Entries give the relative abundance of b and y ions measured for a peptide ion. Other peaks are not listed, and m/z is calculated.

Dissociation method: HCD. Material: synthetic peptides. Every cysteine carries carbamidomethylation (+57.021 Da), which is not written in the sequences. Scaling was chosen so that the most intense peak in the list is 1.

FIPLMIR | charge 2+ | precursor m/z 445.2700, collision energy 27
"175.119","0.02" "y1"
"261.160","0.10" "b2"
"288.203","0.02" "y2"
"315.194","0.88" "y5++"
"419.243","0.18" "y3"
"532.328","0.13" "y4"
"629.380","1.00" "y5"

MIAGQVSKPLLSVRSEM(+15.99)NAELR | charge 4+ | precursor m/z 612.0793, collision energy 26
"245.132","0.13" "b2"
"288.203","0.02" "y2"
"316.169","0.02" "b3"
"544.291","0.03" "y14+++"
"586.989","0.01" "y15+++"
"600.317","0.03" "b6"
"616.000","0.01" "y16+++"
"649.023","0.03" "y17+++"
"654.322","0.03" "y11++"
"691.709","0.02" "y18+++"
"710.716","0.14" "y19+++"
"710.864","0.02" "y12++"
"734.395","1.00" "y20+++"
"767.406","0.01" "y13++"
"772.090","0.19" "y21+++"
"815.933","0.10" "y14++"
"923.496","0.04" "y16++"
"973.030","0.02" "y17++"

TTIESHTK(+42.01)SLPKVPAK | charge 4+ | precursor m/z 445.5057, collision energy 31
"147.113","0.48" "y1"
"203.103","0.28" "b2"
"218.150","0.13" "y2"
"315.203","1.00" "y3"
"320.213","0.25" "y6++"
"414.271","0.17" "y4"
"416.587","0.04" "y11+++"
"445.598","0.17" "y12+++"
"488.612","0.13" "y13+++"
"488.940","0.06" "b13+++"
"526.307","0.20" "y14+++"
"555.848","0.06" "y10++"
"559.989","0.04" "y15+++"
"624.377","0.11" "y11++"
"639.419","0.40" "y6"
"667.893","0.28" "y12++"
"732.414","0.39" "y13++"
"732.906","0.26" "b13++"
"839.535","0.09" "y8"
"1110.688","0.05" "y10"